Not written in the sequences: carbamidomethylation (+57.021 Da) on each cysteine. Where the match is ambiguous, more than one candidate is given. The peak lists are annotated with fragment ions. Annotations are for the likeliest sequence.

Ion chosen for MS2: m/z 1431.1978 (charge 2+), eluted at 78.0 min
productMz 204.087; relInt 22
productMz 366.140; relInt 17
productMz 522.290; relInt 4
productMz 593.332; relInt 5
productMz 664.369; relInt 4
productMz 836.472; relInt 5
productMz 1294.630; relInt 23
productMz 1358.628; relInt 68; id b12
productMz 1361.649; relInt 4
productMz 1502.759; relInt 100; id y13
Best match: VNCTTQPCPTAKAPTCGLCEVARLR selected as M+1
Conf.: 30%
Neutral mass: 2860.381 Da (M+1 peak)

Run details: This sample is of Homo sapiens origin. Wound fluid proteins separated by gel; gel regions excised, reduced, alkylated, in-gel trypsin digested; retention time peptide standards spiked; nano-LC with trap column, 90 min gradient; Q Exactive HF data-dependent acquisition, label-free. Sample conditions: material: wound fluid; clinical group: fingertip amputation wound; treatment: silicone finger cap. The sample was digested using trypsin. Mass spectrometer: Q Exactive HF.